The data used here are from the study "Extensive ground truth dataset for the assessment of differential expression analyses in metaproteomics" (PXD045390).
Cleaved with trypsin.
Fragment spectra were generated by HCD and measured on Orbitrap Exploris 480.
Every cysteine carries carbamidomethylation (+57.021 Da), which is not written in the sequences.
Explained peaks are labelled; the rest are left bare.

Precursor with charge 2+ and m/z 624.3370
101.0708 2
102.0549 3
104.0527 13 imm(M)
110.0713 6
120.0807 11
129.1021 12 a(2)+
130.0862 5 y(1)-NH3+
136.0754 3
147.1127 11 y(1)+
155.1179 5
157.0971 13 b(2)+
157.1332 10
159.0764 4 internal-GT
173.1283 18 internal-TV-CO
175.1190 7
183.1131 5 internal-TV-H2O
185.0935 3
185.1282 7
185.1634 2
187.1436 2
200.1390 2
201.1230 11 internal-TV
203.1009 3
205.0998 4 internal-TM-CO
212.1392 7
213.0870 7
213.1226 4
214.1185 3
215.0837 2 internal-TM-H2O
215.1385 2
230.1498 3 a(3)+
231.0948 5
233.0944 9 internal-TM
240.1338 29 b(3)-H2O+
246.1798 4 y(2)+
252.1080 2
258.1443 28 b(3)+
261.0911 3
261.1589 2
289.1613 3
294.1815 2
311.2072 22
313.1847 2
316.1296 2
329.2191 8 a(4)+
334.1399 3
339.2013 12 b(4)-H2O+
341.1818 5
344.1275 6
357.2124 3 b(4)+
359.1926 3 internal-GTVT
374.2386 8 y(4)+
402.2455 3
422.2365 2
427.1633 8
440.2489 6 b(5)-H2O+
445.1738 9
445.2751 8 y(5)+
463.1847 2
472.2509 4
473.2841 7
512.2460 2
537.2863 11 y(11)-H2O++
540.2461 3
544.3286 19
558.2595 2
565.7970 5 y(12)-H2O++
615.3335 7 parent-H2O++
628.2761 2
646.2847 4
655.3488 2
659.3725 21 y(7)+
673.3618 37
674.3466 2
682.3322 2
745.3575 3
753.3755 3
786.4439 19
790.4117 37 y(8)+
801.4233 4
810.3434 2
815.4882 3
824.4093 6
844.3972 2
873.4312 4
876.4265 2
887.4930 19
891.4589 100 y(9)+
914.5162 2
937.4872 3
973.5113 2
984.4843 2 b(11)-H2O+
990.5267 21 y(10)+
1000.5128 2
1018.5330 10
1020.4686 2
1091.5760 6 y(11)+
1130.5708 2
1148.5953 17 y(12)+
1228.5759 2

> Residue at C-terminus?
Lysine, i.e. K.

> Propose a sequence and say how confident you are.
VGTVTMDVAGAVK (0.99)
Further peaks fit a co-eluting peptide: ETMTIEAAINR/2 at m/z 624.82, with 175.1190 = y(1)+, 231.0948 = b(2)+, 289.1613 = y(2)+, 402.2455 = y(3)+, 463.1847 = b(4)+, 473.2841 = y(4)+, 673.3618 = y(6)+, 786.4439 = y(7)+, 887.4930 = y(8)+, 1018.5330 = y(9)+